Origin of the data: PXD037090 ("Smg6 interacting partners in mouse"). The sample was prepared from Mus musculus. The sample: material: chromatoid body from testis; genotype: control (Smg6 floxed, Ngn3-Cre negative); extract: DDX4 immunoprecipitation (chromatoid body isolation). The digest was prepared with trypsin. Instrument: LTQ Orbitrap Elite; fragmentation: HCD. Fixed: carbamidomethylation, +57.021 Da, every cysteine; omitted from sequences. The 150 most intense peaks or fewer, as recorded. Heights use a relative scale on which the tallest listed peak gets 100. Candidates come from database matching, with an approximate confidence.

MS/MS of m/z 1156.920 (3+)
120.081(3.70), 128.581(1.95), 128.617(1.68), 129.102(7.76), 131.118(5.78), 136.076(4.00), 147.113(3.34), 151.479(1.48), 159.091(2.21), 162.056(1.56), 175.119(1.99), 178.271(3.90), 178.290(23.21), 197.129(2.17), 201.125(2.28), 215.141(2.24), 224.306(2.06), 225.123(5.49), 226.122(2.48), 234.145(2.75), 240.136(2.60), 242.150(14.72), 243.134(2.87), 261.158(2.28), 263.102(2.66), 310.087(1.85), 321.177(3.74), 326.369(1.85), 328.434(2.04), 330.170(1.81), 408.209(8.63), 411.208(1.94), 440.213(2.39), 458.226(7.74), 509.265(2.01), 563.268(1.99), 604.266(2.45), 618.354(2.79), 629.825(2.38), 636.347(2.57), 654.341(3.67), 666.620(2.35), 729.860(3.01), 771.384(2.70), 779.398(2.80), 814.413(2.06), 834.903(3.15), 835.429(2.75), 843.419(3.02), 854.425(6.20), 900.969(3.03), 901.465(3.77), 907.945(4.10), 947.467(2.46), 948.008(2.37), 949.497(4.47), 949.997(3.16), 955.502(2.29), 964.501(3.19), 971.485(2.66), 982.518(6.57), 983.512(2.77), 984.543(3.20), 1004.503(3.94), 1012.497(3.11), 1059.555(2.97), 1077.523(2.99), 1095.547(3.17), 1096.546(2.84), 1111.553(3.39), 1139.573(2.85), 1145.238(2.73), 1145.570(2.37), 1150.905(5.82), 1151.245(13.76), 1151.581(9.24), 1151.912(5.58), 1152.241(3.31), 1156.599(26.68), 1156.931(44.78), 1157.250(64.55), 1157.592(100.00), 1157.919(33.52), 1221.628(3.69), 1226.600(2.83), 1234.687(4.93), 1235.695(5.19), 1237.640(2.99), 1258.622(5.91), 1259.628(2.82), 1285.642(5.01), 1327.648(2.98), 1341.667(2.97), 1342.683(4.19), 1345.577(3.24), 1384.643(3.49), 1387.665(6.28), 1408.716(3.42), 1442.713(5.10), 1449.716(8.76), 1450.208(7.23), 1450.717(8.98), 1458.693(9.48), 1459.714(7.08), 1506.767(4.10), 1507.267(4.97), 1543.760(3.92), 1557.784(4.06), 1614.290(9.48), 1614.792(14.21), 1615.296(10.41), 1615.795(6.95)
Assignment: LQTDISELENRELLEQVAEFEKAEFVSSSK
Confidence in the match: very high, 99%
Modifications: none | Molecular formula: C151H242N38O55 | Share of listed intensity explained: 35% | Cleavages seen: 19 of 29 | Protein match: Leucine zipper transcription factor-like protein 1 (Lztfl1, Q9JHQ5) | Species: Mus musculus | Neutral mass: 3467.738 Da | Residues the ladder does not order: L1-Q2, T3-D4, S6-E7, L8-L13, A23-E24, F25-V26
Annotation:
- 120.081: imm F
- 129.102: y1-H2O
- 147.113: y1
- 201.125: IS internal
- 215.141: EL-CO internal
- 225.123: b2-NH3
- 234.145: y2
- 242.150: b2
- 243.134: EL internal
- 321.177: y3
- 408.209: y4
- 440.213: b4-H2O
- 458.226: b4
- 629.825: y11++
- 636.347: y6-H2O
- 654.341: y6
- 729.860: y13++
- 771.384: b13++
- 779.398: y14++
- 834.903: y15-NH3++
- 843.419: y15++
- 854.425: y8
- 907.945: y16++
- 947.467: b16-H2O++
- 964.501: y17++
- 982.518: y9
- 1012.497: b9-NH3
- 1111.553: y10
- 1150.905: p-H2O+++
- 1151.245: p-NH3+++
- 1151.581: p-NH3+++ isotope
- 1151.912: p-NH3+++ 2nd isotope
- 1152.241: p-NH3+++ 3rd isotope
- 1258.622: y11
- 1259.628: y11 isotope
- 1341.667: y23++
- 1387.665: y12
- 1449.716: y25++
- 1450.208: y25++ isotope
- 1450.717: y25++ 2nd isotope
- 1458.693: y13
- 1557.784: y14
- 1614.290: y28++
- 1614.792: y28++ isotope
- 1615.296: y28++ 2nd isotope
- 1615.795: y28++ 3rd isotope